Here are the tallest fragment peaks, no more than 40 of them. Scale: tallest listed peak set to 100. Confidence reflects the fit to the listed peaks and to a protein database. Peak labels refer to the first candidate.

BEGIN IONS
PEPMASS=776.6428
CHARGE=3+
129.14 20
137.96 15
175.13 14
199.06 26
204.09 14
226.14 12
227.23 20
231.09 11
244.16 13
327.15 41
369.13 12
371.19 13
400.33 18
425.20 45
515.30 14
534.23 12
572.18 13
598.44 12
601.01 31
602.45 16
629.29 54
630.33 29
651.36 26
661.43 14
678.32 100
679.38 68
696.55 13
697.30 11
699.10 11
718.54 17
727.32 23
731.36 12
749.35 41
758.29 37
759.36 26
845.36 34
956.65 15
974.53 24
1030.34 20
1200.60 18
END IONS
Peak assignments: y1-H2O (129.14), a2 (175.13), y2-H2O (226.14), y2-NH3 (227.23), y2 (244.16), y3 (400.33), y4 (515.30), y5 (572.18), y11^2 (601.01), y6 (629.29), y6 13C (630.33), a6 (727.32), y7 (758.29), y8 (845.36), y9 (974.53), b9-H3PO4 (1030.34), y11 (1200.60)
Best match: SDNEKT[+79.9663]DEEPEESEGGDRPK 45%; or S[+79.9663]DNEKTDEEPEESEGGDRPK 45%
The site of the modification is ambiguous.

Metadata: The material is from Mus musculus. Spectra from Orbitrap Fusion Lumos. Low-resolution MS/MS; allow 0.5 m/z on fragment masses.